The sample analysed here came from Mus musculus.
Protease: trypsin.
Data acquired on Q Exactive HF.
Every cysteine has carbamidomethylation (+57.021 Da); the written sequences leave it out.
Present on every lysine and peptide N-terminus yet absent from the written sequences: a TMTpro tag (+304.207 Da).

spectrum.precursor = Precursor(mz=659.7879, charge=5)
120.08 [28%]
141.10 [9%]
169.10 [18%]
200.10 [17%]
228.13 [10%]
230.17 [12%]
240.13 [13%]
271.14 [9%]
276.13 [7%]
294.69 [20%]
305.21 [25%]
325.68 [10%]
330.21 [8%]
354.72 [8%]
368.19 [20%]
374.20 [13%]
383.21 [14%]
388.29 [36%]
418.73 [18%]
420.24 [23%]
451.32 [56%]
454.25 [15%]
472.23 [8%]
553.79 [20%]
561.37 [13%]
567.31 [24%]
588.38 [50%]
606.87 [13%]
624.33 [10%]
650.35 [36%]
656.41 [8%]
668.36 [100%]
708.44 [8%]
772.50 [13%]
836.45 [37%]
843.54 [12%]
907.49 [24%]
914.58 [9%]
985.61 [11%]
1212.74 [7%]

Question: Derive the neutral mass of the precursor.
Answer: With 1.00728 as the proton mass, (m/z − 1.00728) × 5 = 3293.903 Da.

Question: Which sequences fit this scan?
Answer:
1. DFTPAAQAAFQKVVAGVAAALAHK 0.99

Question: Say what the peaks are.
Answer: 451.32 [y1], 588.38 [y2], 294.69 [y2++], 330.21 [y3++], 772.50 [y4], 843.54 [y5], 914.58 [y6], 985.61 [y7], 1212.74 [y10], 606.87 [y10++], 656.41 [y11++], 420.24 [b1], 567.31 [b2], 668.36 [b3], 836.45 [b5], 907.49 [b6], 650.35 [b3-H2O], 141.10 [internal PA-CO], 169.10 [internal PA], 200.10 [internal AQ], 228.13 [internal VAG], 240.13 [internal PAA], 271.14 [internal AAQ], 276.13 [internal FQ], 368.19 [internal PAAQ], 561.37 [internal QK], 708.44 [internal FQK], 120.08 [Imm-F], 305.21 [cleaved tag]

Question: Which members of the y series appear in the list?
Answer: y1, y2, y3, y4, y5, y6, y7, y10 and y11.

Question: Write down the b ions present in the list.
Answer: b1, b2, b3, b5 and b6.

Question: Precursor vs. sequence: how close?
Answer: Theoretical m/z 659.7887; mass error -1.2 ppm.

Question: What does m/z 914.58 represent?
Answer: Peak m/z 914.58 -> y6: the last 6 residues (AALAHK), charge 1+.